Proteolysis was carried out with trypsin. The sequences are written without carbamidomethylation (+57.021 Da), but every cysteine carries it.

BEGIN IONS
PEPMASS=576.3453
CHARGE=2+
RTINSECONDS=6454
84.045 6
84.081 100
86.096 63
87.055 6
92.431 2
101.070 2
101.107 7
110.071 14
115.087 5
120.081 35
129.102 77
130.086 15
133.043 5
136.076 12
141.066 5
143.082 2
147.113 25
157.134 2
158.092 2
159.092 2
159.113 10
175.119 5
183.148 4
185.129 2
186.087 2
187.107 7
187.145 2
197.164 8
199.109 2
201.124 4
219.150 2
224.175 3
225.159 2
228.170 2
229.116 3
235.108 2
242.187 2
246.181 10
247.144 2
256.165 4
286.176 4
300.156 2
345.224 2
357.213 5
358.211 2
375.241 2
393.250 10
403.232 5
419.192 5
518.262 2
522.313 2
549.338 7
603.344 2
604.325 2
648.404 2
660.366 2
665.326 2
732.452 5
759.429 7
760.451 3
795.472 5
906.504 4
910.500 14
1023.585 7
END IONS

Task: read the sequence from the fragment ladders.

For precursor m/z 576.3453 and charge 2+: neutral mass 1150.676 Da.

Start at 19.018 (water plus a proton) and follow the y series from the C-terminus:
y1 147.113: +128.095 = K
y2 246.181: +99.068 = V
y3 393.250: +147.069 = F
y(n) 549.338: +156.088 = a mass that would fit R, or G + V
y(n) 648.404: +99.066 = V
y(n) 795.472: +147.068 = F
y(n) 910.500: +115.028 = D
y(n) 1023.585: +113.085 = L/I
What is left from the last y ion to MH+: 128.10 = K

b ladder (N-terminus first), start = proton (1.007):
b2 242.187: +241.180 = a mass that would fit K + L/I
b3 357.213: +115.026 = D
b5 603.344: +246.131 = a mass that would fit F + V
b6 660.366: +57.022 = G
b7 759.429: +99.063 = V
b8 906.504: +147.075 = F
Gap from the last b ion to MH+ - H2O: 227.17 = a mass that would fit K + V

Result: KLDFVGVFVK, 1150.675 Da (calculated). Telling L from I takes more than these masses.

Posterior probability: 99%
Fragment ions:
84.081  K-17 immonium
86.096  L/I immonium
101.107  a1
120.081  F immonium
129.102  y1-18
130.086  y1-17
147.113  y1
201.124  int. LD-28
219.150  int. FV-28
224.175  b2-18
225.159  b2-17
228.170  y2-18
229.116  int. LD
242.187  b2
246.181  y2
247.144  int. FV
256.165  int. VGV
357.213  b3
375.241  y3-18
393.250  y3
403.232  int. FVGV
419.192  int. DFVG
549.338  y5
603.344  b5
648.404  y6
660.366  b6
759.429  b7
795.472  y7
906.504  b8
910.500  y8
1023.585  y9